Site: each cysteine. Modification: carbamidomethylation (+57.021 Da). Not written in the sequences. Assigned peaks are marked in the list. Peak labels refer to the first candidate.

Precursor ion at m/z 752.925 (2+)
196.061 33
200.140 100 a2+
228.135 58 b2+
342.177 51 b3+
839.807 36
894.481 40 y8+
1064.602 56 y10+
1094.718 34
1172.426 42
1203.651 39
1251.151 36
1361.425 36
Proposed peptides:
#1 NINVGIATISFVEK (confidence 90%)
Modifications: none
Bond coverage: 4 of 13
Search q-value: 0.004
Stretches of unproven order: N1-I2, G5-I6, A7-K14

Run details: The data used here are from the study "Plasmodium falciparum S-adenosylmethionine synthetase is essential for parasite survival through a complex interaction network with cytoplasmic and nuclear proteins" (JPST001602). Conditions of this sample: organism: Plasmodium falciparum; strain: NF54; extract: streptavidin pull-down of biotinylated proteins; method: nanoLC-MS/MS Orbitrap Exploris 480 DDA positive mode. Cleaved with trypsin. Fragmented using HCD.